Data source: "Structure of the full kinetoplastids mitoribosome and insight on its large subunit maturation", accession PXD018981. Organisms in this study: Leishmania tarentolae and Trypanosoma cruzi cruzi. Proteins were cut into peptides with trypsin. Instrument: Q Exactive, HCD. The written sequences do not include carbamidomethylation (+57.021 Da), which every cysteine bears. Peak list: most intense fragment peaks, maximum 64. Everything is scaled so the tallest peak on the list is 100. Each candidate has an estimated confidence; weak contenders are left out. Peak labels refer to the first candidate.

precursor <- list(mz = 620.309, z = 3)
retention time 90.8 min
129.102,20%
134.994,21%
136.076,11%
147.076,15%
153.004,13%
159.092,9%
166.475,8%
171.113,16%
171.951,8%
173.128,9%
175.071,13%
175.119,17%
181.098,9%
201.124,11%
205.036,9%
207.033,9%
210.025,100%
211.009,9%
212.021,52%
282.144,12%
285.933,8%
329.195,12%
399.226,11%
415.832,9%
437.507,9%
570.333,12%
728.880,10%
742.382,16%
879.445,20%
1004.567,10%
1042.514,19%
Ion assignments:
y1 +R: 175.119
y3 +GP: 329.195
y5 +QL: 570.333
y7 +GD: 742.382
y8 +H: 879.445
y9 +Y: 1042.514
y13^2+: 728.880
b2 +SS: 175.071
a2: 147.076
int. PTTV: 399.226
immonium Y: 136.076
Best candidate: SSMPTTVLYHGDQLGPR (prob. 0.99)
Modifications: none
Chemical formula: C80H127N23O26S
Calculated mass: 1857.9043 Da
Backbone bonds with an ion: 8 of 16
From protein: Uncharacterized protein (LtaPh_1706900, A0A640KEJ8)
Position in protein: 92-108
Observed mass: 1857.905 Da